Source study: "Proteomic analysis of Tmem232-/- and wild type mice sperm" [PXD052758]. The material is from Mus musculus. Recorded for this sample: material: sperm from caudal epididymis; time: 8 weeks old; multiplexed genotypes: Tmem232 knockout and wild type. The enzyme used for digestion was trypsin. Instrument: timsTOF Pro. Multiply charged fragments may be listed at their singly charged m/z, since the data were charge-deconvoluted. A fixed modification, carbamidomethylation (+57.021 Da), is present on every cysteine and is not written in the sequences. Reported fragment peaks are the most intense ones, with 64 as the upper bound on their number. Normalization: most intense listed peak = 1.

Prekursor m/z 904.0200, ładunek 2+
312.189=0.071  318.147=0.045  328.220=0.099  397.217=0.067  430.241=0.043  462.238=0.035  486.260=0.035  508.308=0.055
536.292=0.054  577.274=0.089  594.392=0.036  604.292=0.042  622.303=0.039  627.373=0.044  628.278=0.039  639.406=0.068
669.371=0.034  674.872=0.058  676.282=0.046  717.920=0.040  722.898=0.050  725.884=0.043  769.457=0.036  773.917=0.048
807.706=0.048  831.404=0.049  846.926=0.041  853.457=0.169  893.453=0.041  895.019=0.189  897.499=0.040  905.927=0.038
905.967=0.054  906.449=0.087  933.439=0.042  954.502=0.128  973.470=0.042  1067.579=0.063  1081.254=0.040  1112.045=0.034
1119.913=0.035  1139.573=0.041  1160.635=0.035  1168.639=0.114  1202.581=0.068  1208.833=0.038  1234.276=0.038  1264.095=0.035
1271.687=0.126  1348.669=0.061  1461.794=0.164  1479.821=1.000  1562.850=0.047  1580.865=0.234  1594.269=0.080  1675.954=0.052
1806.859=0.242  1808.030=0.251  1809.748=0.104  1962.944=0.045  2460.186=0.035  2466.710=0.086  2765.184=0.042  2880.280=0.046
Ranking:
1. LLTPITTLTSQQIHQI, almost certain
PTMs: none
Elemental formula: C81H139N21O25
Monoisotopic mass: 1806.0251 Da
Precursor mass error: +0.2 ppm
Share of listed intensity explained: 47%
Bond coverage: 8 of 15
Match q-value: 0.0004
Species: Mus musculus
Termini: one end was not made by the enzyme
Matched peaks: 312.189 -> int(LTP), 328.220 -> b_3, 397.217 -> y_3, 627.373 -> int(PITTLT), 639.406 -> b_6, 853.457 -> y_7, 895.019 -> p-H2O^2, 954.502 -> y_8, 1067.579 -> y_9, 1168.639 -> y_10, 1461.794 -> y_13-H2O, 1479.821 -> y_13, 1562.850 -> y_14-H2O, 1580.865 -> y_14, 1675.954 -> b_15